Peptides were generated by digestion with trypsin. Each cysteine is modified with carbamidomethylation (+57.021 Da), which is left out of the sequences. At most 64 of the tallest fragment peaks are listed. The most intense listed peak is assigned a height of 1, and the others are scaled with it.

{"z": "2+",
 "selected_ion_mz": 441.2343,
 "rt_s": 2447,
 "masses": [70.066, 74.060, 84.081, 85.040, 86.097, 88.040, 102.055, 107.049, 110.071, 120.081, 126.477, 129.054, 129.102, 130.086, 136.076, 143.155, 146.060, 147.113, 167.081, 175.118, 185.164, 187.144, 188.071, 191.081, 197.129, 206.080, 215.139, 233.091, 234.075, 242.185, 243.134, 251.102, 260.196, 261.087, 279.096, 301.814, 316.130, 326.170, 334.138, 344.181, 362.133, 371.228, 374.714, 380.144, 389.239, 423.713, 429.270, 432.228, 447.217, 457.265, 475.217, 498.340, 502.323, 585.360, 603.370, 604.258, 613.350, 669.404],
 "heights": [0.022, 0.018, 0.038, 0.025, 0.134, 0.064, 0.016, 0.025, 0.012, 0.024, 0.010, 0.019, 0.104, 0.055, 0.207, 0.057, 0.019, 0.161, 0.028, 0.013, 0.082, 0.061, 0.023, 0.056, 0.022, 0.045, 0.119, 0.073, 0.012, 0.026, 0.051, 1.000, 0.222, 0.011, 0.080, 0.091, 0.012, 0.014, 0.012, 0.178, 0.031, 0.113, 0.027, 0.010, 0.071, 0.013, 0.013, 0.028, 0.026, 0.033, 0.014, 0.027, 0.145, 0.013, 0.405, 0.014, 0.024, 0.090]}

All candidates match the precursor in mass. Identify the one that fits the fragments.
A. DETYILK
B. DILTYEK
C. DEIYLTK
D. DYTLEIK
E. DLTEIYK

D - DYTLEIK.

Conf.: 99%
Fragment matches: 251.102 -> a2+ | 603.370 -> y5+ | 260.196 -> y2+ | 136.076 -> immonium Y | 344.181 -> int TLE | 147.113 -> y1+ | 502.323 -> y4+ | 86.097 -> immonium L/I | 215.139 -> int TL | 371.228 -> y3-H2O+ | 129.102 -> y1-H2O+ | 279.096 -> b2+ | 389.239 -> y3+ | 88.040 -> a1+ | 187.144 -> int TL-CO | 130.086 -> y1-NH3+ | 243.134 -> int LE | 84.081 -> immonium K-NH3 | 457.265 -> int TLEI | 362.133 -> b3-H2O+ | 432.228 -> p-H2O++ | 374.714 -> y6-H2O++ | 242.185 -> y2-H2O+ | 197.129 -> int TL-H2O | 74.060 -> immonium T | 102.055 -> immonium E | 475.217 -> b4-H2O+ | 326.170 -> int TLE-H2O | 604.258 -> b5-H2O+ | 585.360 -> y5-H2O+ | 261.087 -> b2-H2O+ | 380.144 -> b3+